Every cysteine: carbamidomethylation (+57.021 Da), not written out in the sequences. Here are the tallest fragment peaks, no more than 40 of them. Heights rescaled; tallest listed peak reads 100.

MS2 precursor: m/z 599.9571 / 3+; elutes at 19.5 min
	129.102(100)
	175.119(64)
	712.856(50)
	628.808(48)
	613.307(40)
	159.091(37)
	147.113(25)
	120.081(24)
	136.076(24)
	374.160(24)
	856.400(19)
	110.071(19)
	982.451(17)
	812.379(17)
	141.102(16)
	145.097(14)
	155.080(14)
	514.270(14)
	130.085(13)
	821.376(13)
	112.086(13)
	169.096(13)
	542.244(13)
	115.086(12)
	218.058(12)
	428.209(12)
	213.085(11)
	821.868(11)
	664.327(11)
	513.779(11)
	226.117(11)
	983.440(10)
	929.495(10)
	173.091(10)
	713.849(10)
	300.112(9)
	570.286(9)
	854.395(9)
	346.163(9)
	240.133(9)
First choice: GCRPAPGSAAGWPRSDR (0.90)
Formula: C74H116N28O23S
Matched intensity: 55%
Bonds covered: 7 of 16
Observed mass: 1796.849 Da
Order not shown by the fragments: G1-C2, P6-A9, A10-G11, W12-D16
Fragment annotation:
	129.102(100) unassigned
	175.119(64) y(1)
	712.856(50) y(14)^2
	628.808(48) y(12)^2
	613.307(40) y(5)-17
	159.091(37) Imm-W
	147.113(25) unassigned
	120.081(24) unassigned
	136.076(24) unassigned
	374.160(24) b(3)
	856.400(19) y(7)-17
	110.071(19) unassigned
	982.451(17) b(11)
	812.379(17) b(16)^2
	141.102(16) internal-PA-28
	145.097(14) unassigned
	155.080(14) internal-PG
	514.270(14) unassigned
	130.085(13) unassigned
	821.376(13) unassigned
	112.086(13) Imm-R-17
	169.096(13) internal-PA
	542.244(13) b(5)
	115.086(12) unassigned
	218.058(12) b(2)
	428.209(12) y(7)-18^2
	213.085(11) unassigned
	821.868(11) unassigned
	664.327(11) y(13)^2
	513.779(11) unassigned
	226.117(11) internal-APG
	983.440(10) unassigned
	929.495(10) unassigned
	173.091(10) unassigned
	713.849(10) unassigned
	300.112(9) unassigned
	570.286(9) unassigned
	854.395(9) b(9)
	346.163(9) a(3)
	240.133(9) unassigned

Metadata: Sample conditions: run type: standard. The method of fragmentation was HCD. Source: synthetic peptides.